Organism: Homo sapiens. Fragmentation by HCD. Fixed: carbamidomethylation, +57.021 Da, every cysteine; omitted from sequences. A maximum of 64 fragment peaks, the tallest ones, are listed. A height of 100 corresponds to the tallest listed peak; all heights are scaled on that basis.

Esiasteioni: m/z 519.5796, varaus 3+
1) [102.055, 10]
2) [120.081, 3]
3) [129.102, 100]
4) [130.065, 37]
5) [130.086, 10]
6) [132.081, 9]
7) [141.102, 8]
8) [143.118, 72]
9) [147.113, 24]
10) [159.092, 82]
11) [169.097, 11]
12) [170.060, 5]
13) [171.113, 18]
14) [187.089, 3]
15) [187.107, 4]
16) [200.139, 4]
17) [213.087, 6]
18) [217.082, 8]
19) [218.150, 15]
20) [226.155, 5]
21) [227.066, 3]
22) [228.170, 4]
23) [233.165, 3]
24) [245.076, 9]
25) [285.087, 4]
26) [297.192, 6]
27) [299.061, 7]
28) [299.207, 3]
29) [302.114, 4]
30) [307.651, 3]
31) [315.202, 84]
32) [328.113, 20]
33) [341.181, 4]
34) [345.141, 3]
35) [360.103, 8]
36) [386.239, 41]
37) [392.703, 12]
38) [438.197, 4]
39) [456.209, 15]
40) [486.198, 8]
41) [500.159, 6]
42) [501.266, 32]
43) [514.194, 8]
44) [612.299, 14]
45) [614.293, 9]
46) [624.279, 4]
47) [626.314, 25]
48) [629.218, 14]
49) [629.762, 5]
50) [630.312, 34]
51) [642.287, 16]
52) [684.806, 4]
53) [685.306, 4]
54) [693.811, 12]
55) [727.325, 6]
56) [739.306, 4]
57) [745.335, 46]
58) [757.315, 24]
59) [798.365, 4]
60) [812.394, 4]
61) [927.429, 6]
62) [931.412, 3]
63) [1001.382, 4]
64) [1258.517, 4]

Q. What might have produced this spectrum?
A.
1. AVKPDDWDEDAPAK, probability 0.99

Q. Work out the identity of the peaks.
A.
ion	m/z
y1	147.113
y2	218.150
y3	315.202
y4	386.239
y5	501.266
y6	630.312
y7	745.335
y8	931.412
y11	1258.517
y11^2	629.762
y12^2	693.811
b2	171.113
b3	299.207
b6	626.314
b7	812.394
y1-18	129.102
y1-17	130.086
y2-18	200.139
y3-18	297.192
y6-18	612.299
y7-18	727.325
y12-18^2	684.806
b3-18^2	141.102
a2	143.118
internal-AP	169.097
internal-PD	213.087
internal-DE-28	217.082
internal-KP	226.155
internal-DE-18	227.066
internal-VK	228.170
internal-DE	245.076
internal-DW	302.114
internal-PDD	328.113
internal-KPD	341.181
internal-DED	360.103
internal-KPDD	456.209
internal-PDDW	514.194
internal-PDDWD	629.218
imm E	102.055
imm W	159.092
y12-18^2 M+1	685.306

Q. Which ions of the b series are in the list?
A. b2, b3, b6 and b7.

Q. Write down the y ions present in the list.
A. y1, y2, y3, y4, y5, y6, y7, y8, y11 and y12.